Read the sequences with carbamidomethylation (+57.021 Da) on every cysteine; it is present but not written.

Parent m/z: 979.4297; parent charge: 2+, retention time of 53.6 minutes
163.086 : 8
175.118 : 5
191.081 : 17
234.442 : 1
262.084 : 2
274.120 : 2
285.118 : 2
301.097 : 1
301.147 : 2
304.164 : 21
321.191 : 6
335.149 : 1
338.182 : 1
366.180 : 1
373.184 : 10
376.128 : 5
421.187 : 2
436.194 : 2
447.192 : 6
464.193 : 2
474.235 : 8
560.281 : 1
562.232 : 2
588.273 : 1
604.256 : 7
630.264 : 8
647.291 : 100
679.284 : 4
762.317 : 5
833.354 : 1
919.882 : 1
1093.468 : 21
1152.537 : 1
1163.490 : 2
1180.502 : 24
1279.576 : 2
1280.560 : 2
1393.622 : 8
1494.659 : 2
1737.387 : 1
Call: [+43.0058]-FLCTGGVSPYADPNTCR
Reliability: very strong, 99%
Other possibilities: none found
Modifications: carbamylation on the N-terminus
Monoisotopic mass: 1956.8458 Da
Intensity explained: 83%
Bond coverage: 13 of 16
Organism: Homo sapiens
Measured neutral mass: 1956.845 Da
Residues the ladder does not order: P9-Y10, P13-N14
Identified fragments: 163.086 a1+ | 175.118 y1+ | 191.081 b1+ | 262.084 CT internal | 274.120 LC internal | 301.147 GGVS internal | 304.164 b2+ | 335.149 y2+ | 376.128 NTC internal | 436.194 y3+ | 464.193 b3+ | 604.256 b5-H2O+ | 630.264 y5-NH3+ | 647.291 y5+ | 679.284 b6+ | 762.317 y6+ | 833.354 y7+ | 1093.468 y9+ | 1180.502 y10+ | 1279.576 y11+ | 1393.622 y13+ | 1494.659 y14+

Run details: The sample material stems from Homo sapiens. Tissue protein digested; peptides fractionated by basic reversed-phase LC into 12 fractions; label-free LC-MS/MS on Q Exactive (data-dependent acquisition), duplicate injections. Recorded for this sample: material: lung tissue; clinical group: lung squamous cell carcinoma tumor; method: label-free LC-MS/MS, Q Exactive, basic reversed-phase fractionation; fraction: bRPLC fraction 11. Protease used: trypsin. These are HCD spectra.